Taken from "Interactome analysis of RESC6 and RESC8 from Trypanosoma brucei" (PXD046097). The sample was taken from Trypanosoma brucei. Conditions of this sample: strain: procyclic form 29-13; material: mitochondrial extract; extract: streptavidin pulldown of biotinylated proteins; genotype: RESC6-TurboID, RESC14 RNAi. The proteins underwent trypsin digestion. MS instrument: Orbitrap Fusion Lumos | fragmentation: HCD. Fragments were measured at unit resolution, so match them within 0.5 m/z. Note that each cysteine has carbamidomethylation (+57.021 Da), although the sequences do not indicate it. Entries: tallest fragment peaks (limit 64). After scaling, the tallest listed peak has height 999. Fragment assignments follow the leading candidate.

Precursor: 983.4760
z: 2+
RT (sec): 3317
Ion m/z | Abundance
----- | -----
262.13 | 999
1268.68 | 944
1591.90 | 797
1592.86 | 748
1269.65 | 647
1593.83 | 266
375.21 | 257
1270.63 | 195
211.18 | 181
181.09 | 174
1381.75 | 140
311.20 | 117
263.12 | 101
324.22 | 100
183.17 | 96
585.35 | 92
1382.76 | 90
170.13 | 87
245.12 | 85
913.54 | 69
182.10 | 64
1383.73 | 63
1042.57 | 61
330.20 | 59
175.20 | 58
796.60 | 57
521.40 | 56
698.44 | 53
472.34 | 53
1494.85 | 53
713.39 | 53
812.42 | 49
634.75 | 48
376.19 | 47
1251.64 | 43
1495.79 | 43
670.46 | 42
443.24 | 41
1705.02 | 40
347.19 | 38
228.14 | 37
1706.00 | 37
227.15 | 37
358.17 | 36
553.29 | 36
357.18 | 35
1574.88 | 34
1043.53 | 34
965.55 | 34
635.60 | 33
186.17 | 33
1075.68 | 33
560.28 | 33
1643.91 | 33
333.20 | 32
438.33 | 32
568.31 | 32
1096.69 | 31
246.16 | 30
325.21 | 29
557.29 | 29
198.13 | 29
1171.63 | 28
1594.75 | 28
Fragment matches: 175.20 [y1], 245.12 [b2-NH3], 262.13 [b2], 333.20 [y3], 347.19 [a3], 357.18 [b3-H2O], 358.17 [b3-NH3], 375.21 [b3], 376.19 [b3 M+1], 472.34 [b4], 553.29 [y5], 568.31 [b5-NH3], 585.35 [b5], 670.46 [a6], 698.44 [b6], 713.39 [y6], 796.60 [y14 2+], 812.42 [y7], 913.54 [y8], 1042.57 [y9], 1043.53 [y9 M+1], 1171.63 [y10], 1251.64 [y11-NH3], 1268.68 [y11], 1269.65 [y11 M+1], 1381.75 [y12], 1382.76 [y12 M+1], 1494.85 [y13], 1495.79 [y13 M+1], 1574.88 [y14-NH3], 1591.90 [y14], 1592.86 [y14 M+1]
Proposed peptides:
* NM(ox)IPLLPEETVCGYASR (favoured, 65%)
* NM(ox)IPLLPEETVCGYSAR (outside chance, 30%)
Neutral mass: 1964.937 Da